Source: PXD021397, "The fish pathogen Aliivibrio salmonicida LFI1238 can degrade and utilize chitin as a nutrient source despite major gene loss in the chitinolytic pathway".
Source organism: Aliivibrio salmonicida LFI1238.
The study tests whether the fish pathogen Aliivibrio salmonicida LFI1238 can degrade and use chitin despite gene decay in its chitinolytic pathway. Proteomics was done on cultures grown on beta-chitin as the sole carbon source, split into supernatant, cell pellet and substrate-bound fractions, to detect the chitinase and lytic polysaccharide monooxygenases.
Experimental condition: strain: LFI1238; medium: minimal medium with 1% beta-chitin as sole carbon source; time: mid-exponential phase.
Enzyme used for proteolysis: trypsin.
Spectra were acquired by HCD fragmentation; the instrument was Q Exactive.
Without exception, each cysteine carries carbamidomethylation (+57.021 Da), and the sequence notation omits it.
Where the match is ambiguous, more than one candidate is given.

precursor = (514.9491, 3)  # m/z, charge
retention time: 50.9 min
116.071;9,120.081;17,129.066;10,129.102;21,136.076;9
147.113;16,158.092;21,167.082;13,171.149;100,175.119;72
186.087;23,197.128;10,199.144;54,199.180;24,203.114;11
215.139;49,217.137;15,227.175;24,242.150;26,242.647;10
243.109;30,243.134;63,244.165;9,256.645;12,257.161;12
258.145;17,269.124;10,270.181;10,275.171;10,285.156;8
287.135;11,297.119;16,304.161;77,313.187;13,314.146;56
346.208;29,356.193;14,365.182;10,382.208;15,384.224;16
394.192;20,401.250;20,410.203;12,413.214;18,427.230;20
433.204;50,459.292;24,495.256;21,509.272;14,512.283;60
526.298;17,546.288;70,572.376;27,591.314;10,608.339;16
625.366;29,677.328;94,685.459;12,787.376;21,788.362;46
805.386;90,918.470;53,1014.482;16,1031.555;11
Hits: {"VVANQIIQMLEER": 0.99}
Modified residues: none | Chemical formula: C66H115N19O21S | Theoretical neutral mass: 1541.8236 Da | Precursor error: +1.2 ppm | Matched intensity: 69% | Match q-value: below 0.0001 | From protein: Shikimate kinase (aroK, B6EM43) | Species: Aliivibrio salmonicida | Precursor neutral mass: 1541.825 Da
Ion assignments:
175.119 y1 +R
304.161 y2 +E
433.204 y3 +E
546.288 y4 +L
677.328 y5 +M
805.386 y6 +Q
918.470 y7 +I
1031.555 y8 +I
199.144 b2 +VV
270.181 b3 +A
384.224 b4 +N
512.283 b5 +Q
625.366 b6 +I
158.092 y1-NH3
287.135 y2-NH3
787.376 y6-H2O
788.362 y6-NH3
394.192 y6-H2O++
495.256 b5-NH3
608.339 b6-NH3
171.149 a2
509.272 precursor-NH3+++
186.087 int. AN
199.180 int. II-CO
227.175 int. II
242.150 int. QI
243.109 int. NQ
285.156 int. VAN
314.146 int. ANQ
356.193 int. NQI
413.214 int. VANQ
427.230 int. ANQI
Probable second peptide in the scan: IELDSGRVEQELILLAQK (4+, m/z 514.29): y1 147.113, b2 243.134, y2 275.171, y3 346.208, y4 459.292, y5 572.376, y6 685.459